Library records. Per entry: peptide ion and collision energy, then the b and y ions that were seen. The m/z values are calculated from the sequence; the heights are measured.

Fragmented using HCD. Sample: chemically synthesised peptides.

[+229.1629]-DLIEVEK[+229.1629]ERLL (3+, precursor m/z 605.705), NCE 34
```text
pic 132.102 intensité 9 (y1),
pic 245.186 intensité 13 (y2),
pic 345.197 intensité 54 (b1),
pic 401.287 intensité 36 (y3),
pic 444.297 intensité 57 (y5++),
pic 458.281 intensité 39 (b2),
pic 508.819 intensité 8 (y6++),
pic 558.353 intensité 100 (y7++),
pic 571.365 intensité 38 (b3),
pic 622.874 intensité 15 (y8++),
pic 643.392 intensité 29 (b7++),
pic 679.416 intensité 18 (y9++),
pic 700.408 intensité 55 (b4),
pic 707.913 intensité 34 (b8++),
pic 735.958 intensité 34 (y10++),
pic 799.476 intensité 9 (b5),
pic 887.588 intensité 2 (y5),
pic 928.519 intensité 7 (b6),
pic 1016.630 intensité 2 (y6),
pic 1115.699 intensité 2 (y7),
pic 1244.741 intensité 3 (y8)
```

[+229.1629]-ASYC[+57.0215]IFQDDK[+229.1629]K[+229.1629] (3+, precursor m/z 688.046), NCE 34
```text
pic 301.207 intensité 27 (b1),
pic 367.270 intensité 100 (y2++),
pic 376.276 intensité 23 (y1),
pic 388.239 intensité 18 (b2),
pic 424.784 intensité 63 (y3++),
pic 482.297 intensité 7 (y4++),
pic 546.327 intensité 8 (y5++),
pic 551.303 intensité 20 (b3),
pic 619.861 intensité 18 (y6++),
pic 676.403 intensité 7 (y7++),
pic 711.333 intensité 35 (b4),
pic 733.534 intensité 17 (y2),
pic 756.418 intensité 9 (y8++),
pic 824.417 intensité 25 (b5),
pic 837.950 intensité 6 (y9++),
pic 843.932 intensité 6 (b10++),
pic 848.561 intensité 5 (y3),
pic 881.466 intensité 16 (y10++),
pic 963.588 intensité 10 (y4),
pic 971.486 intensité 10 (b6),
pic 1091.646 intensité 4 (y5),
pic 1099.544 intensité 5 (b7),
pic 1214.571 intensité 12 (b8),
pic 1238.714 intensité 9 (y6),
pic 1329.598 intensité 11 (b9)
```

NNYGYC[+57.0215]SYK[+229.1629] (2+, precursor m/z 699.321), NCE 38
```text
pic 229.093 intensité 100 (b2),
pic 376.276 intensité 99 (y1),
pic 392.156 intensité 30 (b3),
pic 393.704 intensité 5 (y4++),
pic 449.178 intensité 8 (b4),
pic 539.339 intensité 65 (y2),
pic 612.241 intensité 2 (b5),
pic 626.371 intensité 91 (y3),
pic 786.402 intensité 83 (y4),
pic 949.465 intensité 19 (y5),
pic 1006.487 intensité 55 (y6),
pic 1169.550 intensité 10 (y7)
```

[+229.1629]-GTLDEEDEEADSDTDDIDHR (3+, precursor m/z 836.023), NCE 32
```text
pic 175.119 intensité 35 (y1),
pic 312.178 intensité 100 (y2),
pic 328.162 intensité 8 (y5++),
pic 388.239 intensité 9 (b2),
pic 427.205 intensité 21 (y3),
pic 436.199 intensité 18 (y7++),
pic 493.712 intensité 5 (y8++),
pic 501.323 intensité 33 (b3),
pic 537.228 intensité 13 (y9++),
pic 540.289 intensité 19 (y4),
pic 616.350 intensité 73 (b4),
pic 630.260 intensité 7 (y11++),
pic 655.316 intensité 22 (y5),
pic 745.393 intensité 62 (b5),
pic 770.343 intensité 17 (y6),
pic 874.436 intensité 54 (b6),
pic 986.417 intensité 27 (y8),
pic 989.462 intensité 88 (b7),
pic 1073.449 intensité 38 (y9),
pic 1118.505 intensité 50 (b8),
pic 1188.476 intensité 38 (y10),
pic 1247.548 intensité 32 (b9),
pic 1259.513 intensité 30 (y11),
pic 1318.585 intensité 9 (b10),
pic 1433.612 intensité 11 (b11)
```